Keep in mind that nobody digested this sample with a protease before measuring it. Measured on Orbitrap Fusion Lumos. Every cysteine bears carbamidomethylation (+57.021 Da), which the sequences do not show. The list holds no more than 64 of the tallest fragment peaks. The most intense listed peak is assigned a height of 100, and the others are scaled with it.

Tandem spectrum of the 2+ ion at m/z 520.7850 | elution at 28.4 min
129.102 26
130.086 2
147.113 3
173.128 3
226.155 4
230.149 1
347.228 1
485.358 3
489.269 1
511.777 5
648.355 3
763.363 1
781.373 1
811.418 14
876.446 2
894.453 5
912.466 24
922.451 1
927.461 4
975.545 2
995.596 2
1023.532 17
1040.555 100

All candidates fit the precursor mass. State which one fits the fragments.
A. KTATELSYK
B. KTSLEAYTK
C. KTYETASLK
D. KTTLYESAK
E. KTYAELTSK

KTYETASLK, option C. Matches among the b and y ions: 5 for A, 5 for B, 8 for C, 5 for D and 6 for E.

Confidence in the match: 99%
Identified fragments: 1040.555 -> prec, 129.102 -> y1-H2O, 912.466 -> y8, 811.418 -> y7, 894.453 -> b8, 511.777 -> prec-H2O++, 648.355 -> y6, 147.113 -> y1, 130.086 -> y1-NH3, 876.446 -> b8-H2O, 763.363 -> b7-H2O, 347.228 -> y3, 230.149 -> b2, 781.373 -> b7